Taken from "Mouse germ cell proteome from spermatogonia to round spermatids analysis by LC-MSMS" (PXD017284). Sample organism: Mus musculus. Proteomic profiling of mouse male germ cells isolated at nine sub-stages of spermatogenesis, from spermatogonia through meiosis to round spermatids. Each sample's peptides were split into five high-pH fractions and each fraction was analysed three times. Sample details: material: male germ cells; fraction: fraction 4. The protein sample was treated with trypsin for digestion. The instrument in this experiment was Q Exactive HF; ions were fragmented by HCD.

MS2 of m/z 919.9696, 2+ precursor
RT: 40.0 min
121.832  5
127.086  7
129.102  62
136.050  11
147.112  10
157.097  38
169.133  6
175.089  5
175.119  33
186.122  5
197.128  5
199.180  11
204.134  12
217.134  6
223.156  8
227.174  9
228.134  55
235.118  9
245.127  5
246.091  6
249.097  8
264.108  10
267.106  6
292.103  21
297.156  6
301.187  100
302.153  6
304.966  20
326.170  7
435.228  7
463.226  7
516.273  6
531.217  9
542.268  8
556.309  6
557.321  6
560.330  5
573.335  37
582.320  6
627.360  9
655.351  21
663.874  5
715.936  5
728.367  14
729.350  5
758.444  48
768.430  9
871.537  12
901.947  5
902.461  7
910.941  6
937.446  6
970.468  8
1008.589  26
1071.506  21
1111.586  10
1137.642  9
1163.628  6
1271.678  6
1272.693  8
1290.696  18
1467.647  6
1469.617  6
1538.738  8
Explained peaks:
mz,ion
129.102,y1-H2O
147.112,y1
186.122,y2-H2O
199.180,a2
204.134,y2
227.174,b2
301.187,y3
516.273,y6
556.309,b11²⁺
627.360,a6
655.351,b6
728.367,y8
768.430,b7
970.468,y11
1071.506,y12
1111.586,b11
1538.738,b16
Possible peptides:
  LIAYGHITGNAPDSGAPGK [very strong]
Mods: none
Formula: C81H127N23O26
Precursor error: -4.1 ppm
Explained intensity: 37%
From protein: Brefeldin A-inhibited guanine nucleotide-exchange protein 2 (Arfgef2, A2A5R2)
Protein positions: 94-112
Precursor neutral mass: 1837.925 Da
Stretches of unproven order: A3-H6, G9-A11, P12-D13, S14-A16